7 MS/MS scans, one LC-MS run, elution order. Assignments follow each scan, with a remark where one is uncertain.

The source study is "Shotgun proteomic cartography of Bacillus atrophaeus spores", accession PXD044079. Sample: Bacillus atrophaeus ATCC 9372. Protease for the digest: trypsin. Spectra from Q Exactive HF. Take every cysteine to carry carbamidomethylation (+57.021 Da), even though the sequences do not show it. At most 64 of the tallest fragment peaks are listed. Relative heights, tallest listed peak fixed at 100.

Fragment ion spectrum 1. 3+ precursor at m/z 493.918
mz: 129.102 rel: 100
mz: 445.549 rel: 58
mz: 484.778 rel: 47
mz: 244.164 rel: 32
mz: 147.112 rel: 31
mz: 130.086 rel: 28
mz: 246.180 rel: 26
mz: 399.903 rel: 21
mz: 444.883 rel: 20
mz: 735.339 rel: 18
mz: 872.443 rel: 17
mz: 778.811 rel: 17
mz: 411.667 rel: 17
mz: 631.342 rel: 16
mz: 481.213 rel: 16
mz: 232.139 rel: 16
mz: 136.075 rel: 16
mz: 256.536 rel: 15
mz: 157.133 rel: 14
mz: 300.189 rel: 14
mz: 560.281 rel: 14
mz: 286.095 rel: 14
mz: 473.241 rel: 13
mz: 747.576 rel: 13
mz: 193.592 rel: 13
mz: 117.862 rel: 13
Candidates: unknown
Neutral mass: 1478.732 Da

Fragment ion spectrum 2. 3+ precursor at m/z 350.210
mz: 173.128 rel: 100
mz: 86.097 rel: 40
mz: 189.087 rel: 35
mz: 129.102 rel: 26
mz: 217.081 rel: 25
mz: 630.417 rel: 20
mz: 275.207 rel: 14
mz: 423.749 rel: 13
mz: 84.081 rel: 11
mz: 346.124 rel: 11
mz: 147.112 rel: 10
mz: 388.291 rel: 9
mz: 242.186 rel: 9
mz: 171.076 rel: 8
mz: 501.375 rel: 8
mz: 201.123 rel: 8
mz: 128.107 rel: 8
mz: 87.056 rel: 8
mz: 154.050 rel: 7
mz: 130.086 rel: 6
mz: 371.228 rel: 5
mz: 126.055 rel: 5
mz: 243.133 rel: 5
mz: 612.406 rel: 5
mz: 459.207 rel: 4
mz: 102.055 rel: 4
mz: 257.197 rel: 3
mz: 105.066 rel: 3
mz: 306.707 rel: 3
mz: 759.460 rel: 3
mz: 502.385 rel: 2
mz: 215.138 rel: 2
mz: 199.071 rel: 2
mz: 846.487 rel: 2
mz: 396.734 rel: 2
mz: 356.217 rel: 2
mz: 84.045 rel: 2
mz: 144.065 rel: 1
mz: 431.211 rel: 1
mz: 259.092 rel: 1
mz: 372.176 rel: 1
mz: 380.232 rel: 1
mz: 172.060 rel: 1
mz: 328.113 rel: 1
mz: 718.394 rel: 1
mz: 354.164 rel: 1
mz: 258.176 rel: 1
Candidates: not identified
Neutral mass: 1047.608 Da

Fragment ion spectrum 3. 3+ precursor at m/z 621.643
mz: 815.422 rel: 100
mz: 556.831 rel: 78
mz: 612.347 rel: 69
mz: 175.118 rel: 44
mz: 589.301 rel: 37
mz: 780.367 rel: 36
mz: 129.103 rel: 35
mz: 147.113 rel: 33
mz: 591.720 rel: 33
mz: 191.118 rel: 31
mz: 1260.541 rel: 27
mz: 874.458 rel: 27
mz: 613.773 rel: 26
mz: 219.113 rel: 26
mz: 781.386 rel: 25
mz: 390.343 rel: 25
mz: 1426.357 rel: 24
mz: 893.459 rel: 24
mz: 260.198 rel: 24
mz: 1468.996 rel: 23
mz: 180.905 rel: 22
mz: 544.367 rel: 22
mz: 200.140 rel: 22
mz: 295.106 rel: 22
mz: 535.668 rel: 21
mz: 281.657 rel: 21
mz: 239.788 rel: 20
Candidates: no reliable match
Neutral mass: 1861.907 Da

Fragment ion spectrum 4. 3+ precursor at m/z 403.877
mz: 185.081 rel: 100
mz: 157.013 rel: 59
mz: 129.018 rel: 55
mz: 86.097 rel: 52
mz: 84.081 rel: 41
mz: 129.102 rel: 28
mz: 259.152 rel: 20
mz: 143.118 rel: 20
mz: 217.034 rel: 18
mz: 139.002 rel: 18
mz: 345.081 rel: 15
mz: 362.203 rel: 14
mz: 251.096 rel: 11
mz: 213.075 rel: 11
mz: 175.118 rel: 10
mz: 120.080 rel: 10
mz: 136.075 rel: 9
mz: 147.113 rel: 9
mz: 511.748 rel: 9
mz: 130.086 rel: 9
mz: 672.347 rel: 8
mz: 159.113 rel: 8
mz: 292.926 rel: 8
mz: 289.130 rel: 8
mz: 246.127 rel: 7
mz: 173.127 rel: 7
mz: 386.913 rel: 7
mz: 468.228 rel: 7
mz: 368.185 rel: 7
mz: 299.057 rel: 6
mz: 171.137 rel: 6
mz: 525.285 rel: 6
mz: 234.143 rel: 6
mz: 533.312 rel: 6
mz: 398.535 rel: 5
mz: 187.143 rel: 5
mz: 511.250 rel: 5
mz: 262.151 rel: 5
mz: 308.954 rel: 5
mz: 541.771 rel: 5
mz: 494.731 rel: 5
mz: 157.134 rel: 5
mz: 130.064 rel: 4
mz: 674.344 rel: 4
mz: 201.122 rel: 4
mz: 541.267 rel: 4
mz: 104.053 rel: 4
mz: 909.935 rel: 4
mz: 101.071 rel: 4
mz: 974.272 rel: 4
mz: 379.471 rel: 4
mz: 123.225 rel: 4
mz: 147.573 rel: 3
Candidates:
* KEQINDFTSK (25%)
Neutral mass: 1208.609 Da
Assignments: imm(K-17) (84.081), imm(L/I) (86.097), imm(Q) (101.071), imm(F) (120.080), y(1)-18 (129.102), y(1)-17 (130.086), y(1) (147.113), y(2) (234.143), y(8)-17(2+) (468.228), y(9)(2+) (541.267), y(9)(2+) 13C (541.771)

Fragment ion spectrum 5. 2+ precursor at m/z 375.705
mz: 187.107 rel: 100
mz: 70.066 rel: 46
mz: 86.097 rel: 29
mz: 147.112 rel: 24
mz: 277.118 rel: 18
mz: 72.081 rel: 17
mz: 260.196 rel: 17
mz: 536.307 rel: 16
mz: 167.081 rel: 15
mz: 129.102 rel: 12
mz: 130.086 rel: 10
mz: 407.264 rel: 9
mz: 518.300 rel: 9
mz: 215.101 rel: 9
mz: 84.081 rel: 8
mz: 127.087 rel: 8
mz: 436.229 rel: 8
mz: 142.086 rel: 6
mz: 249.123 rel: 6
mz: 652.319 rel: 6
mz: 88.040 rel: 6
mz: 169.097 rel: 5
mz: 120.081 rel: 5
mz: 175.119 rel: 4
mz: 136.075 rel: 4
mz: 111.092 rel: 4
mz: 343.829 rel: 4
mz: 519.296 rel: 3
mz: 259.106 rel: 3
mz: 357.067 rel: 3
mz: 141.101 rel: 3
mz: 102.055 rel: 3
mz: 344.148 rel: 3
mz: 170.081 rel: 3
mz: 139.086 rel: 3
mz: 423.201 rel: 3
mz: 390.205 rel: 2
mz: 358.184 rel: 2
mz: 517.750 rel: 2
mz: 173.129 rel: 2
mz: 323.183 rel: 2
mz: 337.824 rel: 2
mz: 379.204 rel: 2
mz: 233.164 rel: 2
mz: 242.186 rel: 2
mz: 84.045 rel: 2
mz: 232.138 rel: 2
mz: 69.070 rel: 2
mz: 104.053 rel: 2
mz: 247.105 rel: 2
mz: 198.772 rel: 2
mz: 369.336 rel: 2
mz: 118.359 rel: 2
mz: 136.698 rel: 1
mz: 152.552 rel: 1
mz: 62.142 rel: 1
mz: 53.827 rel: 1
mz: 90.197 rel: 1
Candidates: unassigned
Neutral mass: 749.395 Da

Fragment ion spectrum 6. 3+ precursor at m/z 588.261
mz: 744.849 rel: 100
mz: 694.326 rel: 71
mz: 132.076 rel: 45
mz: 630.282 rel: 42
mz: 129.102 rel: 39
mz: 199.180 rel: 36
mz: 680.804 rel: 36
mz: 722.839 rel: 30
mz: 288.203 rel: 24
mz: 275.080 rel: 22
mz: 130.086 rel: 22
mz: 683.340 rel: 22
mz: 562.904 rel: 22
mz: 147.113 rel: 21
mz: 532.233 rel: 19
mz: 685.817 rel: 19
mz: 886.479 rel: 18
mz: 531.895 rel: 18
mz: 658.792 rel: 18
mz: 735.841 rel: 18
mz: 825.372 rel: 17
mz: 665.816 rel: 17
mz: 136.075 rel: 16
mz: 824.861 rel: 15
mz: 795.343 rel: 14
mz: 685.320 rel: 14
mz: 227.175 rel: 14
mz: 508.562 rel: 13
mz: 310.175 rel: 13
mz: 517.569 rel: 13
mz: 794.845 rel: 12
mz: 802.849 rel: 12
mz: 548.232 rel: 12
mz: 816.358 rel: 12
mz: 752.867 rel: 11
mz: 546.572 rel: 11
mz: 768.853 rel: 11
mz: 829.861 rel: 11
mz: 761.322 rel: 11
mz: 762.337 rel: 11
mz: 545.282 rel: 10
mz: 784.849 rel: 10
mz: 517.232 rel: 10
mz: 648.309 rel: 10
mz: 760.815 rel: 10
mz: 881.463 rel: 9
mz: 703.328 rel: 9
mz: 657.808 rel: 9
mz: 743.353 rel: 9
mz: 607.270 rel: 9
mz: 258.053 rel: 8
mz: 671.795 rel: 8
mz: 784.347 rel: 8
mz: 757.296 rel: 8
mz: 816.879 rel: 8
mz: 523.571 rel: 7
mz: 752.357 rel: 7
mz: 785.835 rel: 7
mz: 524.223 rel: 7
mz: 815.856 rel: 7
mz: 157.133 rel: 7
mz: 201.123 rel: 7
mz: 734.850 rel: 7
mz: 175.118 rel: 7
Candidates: not identified
Neutral mass: 1761.761 Da

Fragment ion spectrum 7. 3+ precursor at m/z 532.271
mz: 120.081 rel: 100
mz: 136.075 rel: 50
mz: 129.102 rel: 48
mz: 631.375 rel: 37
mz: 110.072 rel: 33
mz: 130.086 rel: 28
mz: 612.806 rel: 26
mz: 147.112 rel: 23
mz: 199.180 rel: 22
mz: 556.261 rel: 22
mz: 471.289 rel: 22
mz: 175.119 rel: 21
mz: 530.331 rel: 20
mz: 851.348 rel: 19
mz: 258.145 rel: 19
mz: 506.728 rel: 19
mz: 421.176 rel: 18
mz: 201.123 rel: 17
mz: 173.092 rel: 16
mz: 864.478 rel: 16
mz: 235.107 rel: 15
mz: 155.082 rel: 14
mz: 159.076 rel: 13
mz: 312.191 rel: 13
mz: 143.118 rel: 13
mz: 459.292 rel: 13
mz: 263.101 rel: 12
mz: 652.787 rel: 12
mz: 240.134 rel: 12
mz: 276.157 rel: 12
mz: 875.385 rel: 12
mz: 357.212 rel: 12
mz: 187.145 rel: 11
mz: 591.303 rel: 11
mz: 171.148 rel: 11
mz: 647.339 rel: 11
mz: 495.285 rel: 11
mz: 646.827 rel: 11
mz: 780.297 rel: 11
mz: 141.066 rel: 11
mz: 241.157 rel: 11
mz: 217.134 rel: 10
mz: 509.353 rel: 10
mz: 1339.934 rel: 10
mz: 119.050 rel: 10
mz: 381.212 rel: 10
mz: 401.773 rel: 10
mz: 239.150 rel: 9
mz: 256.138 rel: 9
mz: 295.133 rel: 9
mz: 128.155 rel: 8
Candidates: no reliable match
Neutral mass: 1593.791 Da